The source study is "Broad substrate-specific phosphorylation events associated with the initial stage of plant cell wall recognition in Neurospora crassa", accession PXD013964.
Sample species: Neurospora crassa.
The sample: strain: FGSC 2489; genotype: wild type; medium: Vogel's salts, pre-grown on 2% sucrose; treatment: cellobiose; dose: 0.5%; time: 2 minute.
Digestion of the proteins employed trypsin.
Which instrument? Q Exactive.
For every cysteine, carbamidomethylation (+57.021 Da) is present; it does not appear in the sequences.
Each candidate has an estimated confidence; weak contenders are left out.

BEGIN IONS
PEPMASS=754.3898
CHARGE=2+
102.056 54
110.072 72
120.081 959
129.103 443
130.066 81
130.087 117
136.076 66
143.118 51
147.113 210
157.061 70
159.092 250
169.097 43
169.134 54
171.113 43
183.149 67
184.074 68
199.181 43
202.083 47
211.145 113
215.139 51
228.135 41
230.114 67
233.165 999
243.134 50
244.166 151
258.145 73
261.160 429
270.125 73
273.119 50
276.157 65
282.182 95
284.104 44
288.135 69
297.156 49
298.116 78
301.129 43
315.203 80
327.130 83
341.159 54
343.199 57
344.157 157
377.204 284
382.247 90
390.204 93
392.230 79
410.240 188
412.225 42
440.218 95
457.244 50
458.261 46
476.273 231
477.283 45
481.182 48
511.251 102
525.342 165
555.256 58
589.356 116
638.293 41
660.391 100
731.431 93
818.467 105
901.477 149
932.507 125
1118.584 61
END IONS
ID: FLEWNSAAIVTEK - near certain
Modifications: none
Elemental formula: C70H106N16O21
Calculated monoisotopic mass: 1506.7718 Da
Precursor mass error: -4.5 ppm
Stretches of unproven order: F1-L2
Explained peaks: [(233.17, "a2+"), (120.08, "immonium F"), (129.10, "y1-H2O+"), (261.16, "b2+"), (377.20, "y3+"), (159.09, "immonium W"), (476.27, "y4+"), (147.11, "y1+"), (344.16, "int NSAA"), (932.51, "y9+"), (130.09, "y1-NH3+"), (589.36, "y5+"), (818.47, "y8+"), (660.39, "y6+"), (390.20, "b3+"), (731.43, "y7+"), (258.15, "y2-H2O+"), (184.07, "int NS-H2O"), (230.11, "int SAA"), (276.16, "y2+"), (1118.58, "y10+"), (343.20, "int SAAI"), (102.06, "immonium E"), (215.14, "int LE-CO"), (243.13, "int LE"), (273.12, "int NSA"), (202.08, "int NS"), (458.26, "y4-H2O+"), (301.13, "int WN")]